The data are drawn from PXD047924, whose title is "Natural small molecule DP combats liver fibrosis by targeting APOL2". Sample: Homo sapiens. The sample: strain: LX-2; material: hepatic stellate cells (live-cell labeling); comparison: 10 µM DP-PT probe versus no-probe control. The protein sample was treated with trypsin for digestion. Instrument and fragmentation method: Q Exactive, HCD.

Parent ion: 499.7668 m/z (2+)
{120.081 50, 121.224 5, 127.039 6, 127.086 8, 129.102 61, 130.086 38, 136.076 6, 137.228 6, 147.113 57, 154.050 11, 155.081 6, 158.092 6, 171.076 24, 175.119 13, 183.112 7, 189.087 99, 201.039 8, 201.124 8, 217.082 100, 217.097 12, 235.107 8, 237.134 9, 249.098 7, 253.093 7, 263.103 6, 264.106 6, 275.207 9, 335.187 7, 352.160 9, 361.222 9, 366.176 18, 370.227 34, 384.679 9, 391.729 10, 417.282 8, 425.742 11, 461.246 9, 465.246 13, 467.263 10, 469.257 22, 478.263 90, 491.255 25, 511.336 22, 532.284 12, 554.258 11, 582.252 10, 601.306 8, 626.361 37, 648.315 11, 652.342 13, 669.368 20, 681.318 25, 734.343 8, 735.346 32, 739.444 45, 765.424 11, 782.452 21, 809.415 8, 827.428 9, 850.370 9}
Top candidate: SEIDHVK(carb)K
Probability correct: 75%
What each peak is:
- 147.113: y1+ +K
- 417.282: y3+ +VK(carb)
- 669.368: y5+ +DH
- 335.187: y5++
- 782.452: y6+ +I
- 391.729: y6++
- 217.082: b2+ +SE
- 582.252: b5+ +IDH
- 681.318: b6+ +V
- 129.102: y1-H2O+
- 130.086: y1-NH3+
- 652.342: y5-NH3+
- 765.424: y6-NH3+
- 189.087: a2+
- 554.258: a5+
- 491.255: precursor-NH3++
- 352.160: internal DHV
- 366.176: internal IDH
- 465.246: internal IDHV